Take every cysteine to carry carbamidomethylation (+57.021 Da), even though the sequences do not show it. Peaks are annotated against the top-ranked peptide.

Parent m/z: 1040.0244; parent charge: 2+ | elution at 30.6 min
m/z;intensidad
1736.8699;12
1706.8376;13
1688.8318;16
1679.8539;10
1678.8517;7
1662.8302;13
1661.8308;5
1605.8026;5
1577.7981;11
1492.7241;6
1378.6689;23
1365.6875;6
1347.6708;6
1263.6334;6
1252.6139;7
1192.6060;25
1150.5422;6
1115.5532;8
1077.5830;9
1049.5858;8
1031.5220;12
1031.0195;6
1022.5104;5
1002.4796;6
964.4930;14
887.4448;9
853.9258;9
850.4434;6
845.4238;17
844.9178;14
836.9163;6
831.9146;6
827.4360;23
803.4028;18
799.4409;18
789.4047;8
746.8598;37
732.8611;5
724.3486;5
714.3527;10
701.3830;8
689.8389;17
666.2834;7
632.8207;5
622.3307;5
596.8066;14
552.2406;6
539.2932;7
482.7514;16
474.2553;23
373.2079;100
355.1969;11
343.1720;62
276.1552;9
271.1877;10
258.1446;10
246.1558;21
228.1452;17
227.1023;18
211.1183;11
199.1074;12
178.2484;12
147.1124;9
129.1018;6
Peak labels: 147.11: y1 +K | 276.16: y2 +E | 373.21: y3 +P | 474.26: y4 +T | 701.38: y6 +NL | 887.44: y8 +AD | 1002.48: y9 +D | 1115.55: y10 +L | 1252.61: y11 +H | 1365.69: y12 +I | 1736.87: y16 | 228.15: b2 +AR | 343.17: b3 +N[+0.9840] | 714.35: b7 | 827.44: b8 +I | 964.49: b9 +H | 482.75: b9++ | 1077.58: b10 +L | 539.29: b10++ | 1192.61: b11 +D | 596.81: b11++ | 1263.63: b12 +A | 1378.67: b13 +D | 689.84: b13++ | 1492.72: b14 +N | 746.86: b14++ | 1605.80: b15 +L | 803.40: b15++ | 1706.84: b16 +T | 853.93: b16++ | 129.10: y1-H2O | 258.14: y2-H2O | 355.20: y3-H2O | 211.12: b2-NH3 | 1688.83: b16-H2O | 844.92: b16-H2O++ | 799.44: a8 | 1049.59: a10 | 1577.80: a15 | 1678.85: a16 | 1031.02: precursor-H2O++ | 1031.52: precursor-NH3++ | 199.11: TP internal | 227.10: PE internal | 845.42: b16-H2O++ isotope | 1679.85: a16 isotope
Best match: ARN[+0.9840]AATQIHLDADNLTPEK
Chance of being right: 0.95
Modifications: deamidation on N3 | Error: -2.4 ppm | Order taken from the database: A1-R2, A4-Q7

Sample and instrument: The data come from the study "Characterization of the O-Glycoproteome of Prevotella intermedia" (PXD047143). The sample material stems from Prevotella intermedia ATCC 25611 = DSM 20706. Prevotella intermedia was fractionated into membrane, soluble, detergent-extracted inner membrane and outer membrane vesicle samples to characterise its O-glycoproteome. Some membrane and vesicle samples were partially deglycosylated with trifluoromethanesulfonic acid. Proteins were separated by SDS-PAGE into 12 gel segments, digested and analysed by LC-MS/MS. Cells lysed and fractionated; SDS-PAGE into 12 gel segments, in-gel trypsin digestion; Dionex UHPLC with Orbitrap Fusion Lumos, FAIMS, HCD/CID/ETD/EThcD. The sample: strain: ATCC 25611. The protease here was trypsin. Instrument | Orbitrap Fusion Lumos.